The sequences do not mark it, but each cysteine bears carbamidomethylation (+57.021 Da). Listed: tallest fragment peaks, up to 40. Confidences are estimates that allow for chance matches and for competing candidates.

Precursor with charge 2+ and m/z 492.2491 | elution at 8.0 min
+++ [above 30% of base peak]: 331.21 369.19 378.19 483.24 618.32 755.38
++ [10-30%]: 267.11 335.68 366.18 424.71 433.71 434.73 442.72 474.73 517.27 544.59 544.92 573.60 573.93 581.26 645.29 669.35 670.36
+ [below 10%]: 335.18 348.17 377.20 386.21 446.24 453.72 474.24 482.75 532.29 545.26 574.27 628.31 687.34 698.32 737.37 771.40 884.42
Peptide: VEHTADGVR, 99%
Mods: none
Calculated monoisotopic mass: 982.4832 Da
Share of listed intensity explained: 64%
Neutral mass: 982.484 Da
Ion assignments: 267.11 is int EH, 331.21 is y_3, 348.17 is b_3-H2O, 366.18 is b_3, 369.19 is y_7-H2O 2+, 378.19 is y_7 2+, 433.71 is y_8-H2O 2+, 442.72 is y_8 2+, 446.24 is y_4, 483.24 is p-H2O 2+, 517.27 is y_5, 618.32 is y_6, 737.37 is y_7-H2O, 755.38 is y_7, 884.42 is y_8

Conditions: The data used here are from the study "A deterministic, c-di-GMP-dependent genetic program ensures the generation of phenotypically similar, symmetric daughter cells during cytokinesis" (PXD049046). Species sampled: Myxococcus xanthus. Experimental condition: material: cells; treatment: biotin 100 µM and cephalexin 35 µg/ml; time: 4 h; medium: 1% CTT liquid medium; extract: streptavidin enrichment of biotinylated proteins, on-bead tryptic digest. The protein sample was treated with trypsin for digestion. Data were collected with HCD fragmentation on Orbitrap Exploris 480.